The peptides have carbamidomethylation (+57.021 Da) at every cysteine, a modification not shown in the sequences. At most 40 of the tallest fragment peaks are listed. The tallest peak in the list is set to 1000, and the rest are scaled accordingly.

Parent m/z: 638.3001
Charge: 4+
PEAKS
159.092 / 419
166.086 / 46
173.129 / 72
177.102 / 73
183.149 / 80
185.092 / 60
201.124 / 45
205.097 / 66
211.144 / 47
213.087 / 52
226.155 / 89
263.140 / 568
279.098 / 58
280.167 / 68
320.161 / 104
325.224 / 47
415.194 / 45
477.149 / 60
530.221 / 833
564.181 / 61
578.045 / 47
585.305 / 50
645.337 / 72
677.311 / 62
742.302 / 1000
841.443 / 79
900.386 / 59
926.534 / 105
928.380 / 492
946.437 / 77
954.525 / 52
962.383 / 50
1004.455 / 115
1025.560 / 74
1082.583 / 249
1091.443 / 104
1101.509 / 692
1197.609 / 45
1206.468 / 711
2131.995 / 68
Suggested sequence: REEDPDWYDPKVKDGESLAGPF
How sure: fairly high
Mods: none | Formula: C114H164N28O39 | Calculated mass: 2549.1710 Da | Precursor mass error: +0.1 ppm | Intensity explained: 68% | Bonds covered: 9 of 21 | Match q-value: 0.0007 | Stretches of unproven order: R1-E3, P5-D6, P10-A19
Fragment matches:
  159.09 immonium W
  166.09 y1
  173.13 internal SL-CO
  185.09 internal DP-CO
  201.12 internal SL
  213.09 internal DP
  226.16 internal PK
  263.14 y2
  279.10 internal YD
  320.16 y3
  325.22 internal PKV
  415.19 b3
  530.22 b4
  742.30 b6
  900.39 a7
  928.38 b7
  1091.44 b8
  1206.47 b9

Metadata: Sampled organism(s): Caenorhabditis elegans. Sample conditions: strain: syp-4::ha(ie29); gfp::cosa-1(meIs8); genotype: HA-tagged SYP-4, GFP-tagged COSA-1; material: meiotic nuclei from germline; time: young adult (48 hours after L1); medium: peptone-enriched nematode growth medium with E. coli OP50; treatment: bait: anti-HA antibody (SYP-4::HA); extract: anti-HA immunoprecipitation, in-gel digestion. Protease for the digest: chymotrypsin.